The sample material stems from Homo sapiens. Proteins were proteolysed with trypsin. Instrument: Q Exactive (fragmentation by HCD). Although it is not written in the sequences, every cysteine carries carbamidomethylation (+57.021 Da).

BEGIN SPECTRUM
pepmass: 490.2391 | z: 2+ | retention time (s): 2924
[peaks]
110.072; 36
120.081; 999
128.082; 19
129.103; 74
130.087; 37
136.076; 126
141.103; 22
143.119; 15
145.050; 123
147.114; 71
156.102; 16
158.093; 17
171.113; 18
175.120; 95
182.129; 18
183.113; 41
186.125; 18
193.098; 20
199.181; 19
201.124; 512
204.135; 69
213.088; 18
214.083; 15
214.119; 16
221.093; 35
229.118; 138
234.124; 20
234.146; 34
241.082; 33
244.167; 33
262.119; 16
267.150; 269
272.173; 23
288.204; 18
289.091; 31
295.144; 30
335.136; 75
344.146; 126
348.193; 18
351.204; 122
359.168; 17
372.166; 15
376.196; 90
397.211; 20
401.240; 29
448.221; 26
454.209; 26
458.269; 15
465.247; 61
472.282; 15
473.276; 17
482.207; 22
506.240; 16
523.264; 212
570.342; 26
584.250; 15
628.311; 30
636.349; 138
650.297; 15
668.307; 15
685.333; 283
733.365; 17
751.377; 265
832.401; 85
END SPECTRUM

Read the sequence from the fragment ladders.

Taking the precursor at m/z 490.2391 with its charge of 2+, we get a neutral mass of 978.464 Da.

Series: y; read from: C-terminus; start: water plus a proton (19.018):
y1 147.114: +128.096 = K
y2 204.135: +57.021 = G
y3 351.204: +147.069 = F
y4 465.247: +114.043 = N
y5 628.311: +163.064 = Y
y6 685.333: +57.022 = G
y7 832.401: +147.068 = F
Subtract the last y ion from the whole peptide (MH+): 147.07 = F

So the match is FFGYNFGK, and its mass works out to 978.460 Da.

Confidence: confident
What each peak is: [(147.114, "y1"), (204.135, "y2"), (351.204, "y3"), (465.247, "y4"), (628.311, "y5"), (685.333, "y6"), (832.401, "y7"), (295.144, "b2"), (129.103, "y1-H2O"), (130.087, "y1-NH3"), (186.125, "y2-H2O"), (448.221, "y4-NH3"), (668.307, "y6-NH3"), (267.150, "a2"), (193.098, "internal GY-CO"), (221.093, "internal GY"), (234.124, "internal NF-CO"), (262.119, "internal NF"), (335.136, "internal GYN"), (482.207, "internal FGYN"), (120.081, "immonium F"), (136.076, "immonium Y")]